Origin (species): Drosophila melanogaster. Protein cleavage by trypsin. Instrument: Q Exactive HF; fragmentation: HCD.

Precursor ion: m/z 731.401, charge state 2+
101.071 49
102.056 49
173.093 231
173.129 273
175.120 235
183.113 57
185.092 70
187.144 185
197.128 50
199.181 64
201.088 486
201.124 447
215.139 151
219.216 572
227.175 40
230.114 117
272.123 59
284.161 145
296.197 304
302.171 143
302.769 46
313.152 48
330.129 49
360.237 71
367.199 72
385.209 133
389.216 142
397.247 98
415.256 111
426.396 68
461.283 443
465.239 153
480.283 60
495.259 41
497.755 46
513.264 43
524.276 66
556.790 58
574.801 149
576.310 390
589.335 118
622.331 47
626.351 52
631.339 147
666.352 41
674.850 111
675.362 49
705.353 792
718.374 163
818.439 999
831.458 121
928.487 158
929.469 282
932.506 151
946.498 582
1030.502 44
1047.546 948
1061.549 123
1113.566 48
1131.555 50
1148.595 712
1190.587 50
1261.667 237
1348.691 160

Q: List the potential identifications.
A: ISLTTQLEDTK(+57.02)R
Estimated confidence: 90%

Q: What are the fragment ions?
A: 101.07 (immonium Q), 102.06 (immonium E), 173.13 (a2+), 175.12 (y1+), 183.11 (b2-H2O+), 187.14 (internal LT-CO), 197.13 (internal LT-H2O), 201.12 (b2+), 215.14 (internal LT), 230.11 (internal TQ), 284.16 (internal SLT-H2O), 296.20 (b3-H2O+), 302.17 (internal SLT), 360.24 (y2+), 397.25 (b4-H2O+), 415.26 (b4+), 461.28 (y3+), 465.24 (y7-NH3++), 524.28 (y8++), 574.80 (y9++), 576.31 (y4+), 622.33 (y10-H2O++), 626.35 (b6-H2O+), 631.34 (y10++), 666.35 (y11-NH3++), 705.35 (y5+), 818.44 (y6+), 928.49 (y7-H2O+), 929.47 (y7-NH3+), 946.50 (y7+), 1047.55 (y8+), 1148.60 (y9+), 1261.67 (y10+)